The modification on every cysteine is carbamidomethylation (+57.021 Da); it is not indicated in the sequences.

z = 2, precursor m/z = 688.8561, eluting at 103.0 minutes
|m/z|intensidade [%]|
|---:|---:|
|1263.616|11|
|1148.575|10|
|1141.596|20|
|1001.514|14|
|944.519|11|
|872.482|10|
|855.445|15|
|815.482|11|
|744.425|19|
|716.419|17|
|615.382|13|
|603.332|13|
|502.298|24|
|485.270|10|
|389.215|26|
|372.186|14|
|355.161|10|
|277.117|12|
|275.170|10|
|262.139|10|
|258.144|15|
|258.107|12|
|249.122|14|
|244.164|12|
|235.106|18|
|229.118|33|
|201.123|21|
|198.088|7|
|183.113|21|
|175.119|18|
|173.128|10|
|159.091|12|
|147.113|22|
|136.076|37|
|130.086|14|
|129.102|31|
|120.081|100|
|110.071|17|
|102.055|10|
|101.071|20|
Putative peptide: LDFEQEILNQK
How sure: 99%
Other contenders: none close
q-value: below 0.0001
Protein: Golgin subfamily A member 5 (MEDL_7159, A0A8S3Q686)
Protein positions: 528-538
Taxon: Mytilus edulis
Neutral mass: 1375.698 Da
Order not fixed by the main ion series: none
Marked peaks: 101.071 immonium Q, 102.055 immonium E, 120.081 immonium F, 129.102 y1-H2O, 130.086 y1-NH3, 147.113 y1, 201.123 a2, 229.118 b2, 249.122 internal FE-CO, 258.107 internal EQ, 258.144 y2-NH3, 275.170 y2, 277.117 internal FE, 372.186 y3-NH3, 389.215 y3, 485.270 y4-NH3, 502.298 y4, 615.382 y5, 744.425 y6, 855.445 y7-NH3, 872.482 y7, 1001.514 y8, 1263.616 y10

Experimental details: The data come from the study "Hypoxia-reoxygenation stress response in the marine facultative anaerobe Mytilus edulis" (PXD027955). The sample material stems from Mytilus edulis. Digestive gland mitochondria; Pro-Q Diamond phosphoprotein enrichment; short SDS-PAGE, in-gel reduction, alkylation, trypsin digestion, StageTip cleanup; nano-LC reversed phase ESI-MS/MS on Q Exactive Plus, label-free. Conditions of this sample: material: digestive gland mitochondria; extract: phosphoprotein enrichment; treatment: normoxic control. Digest: trypsin.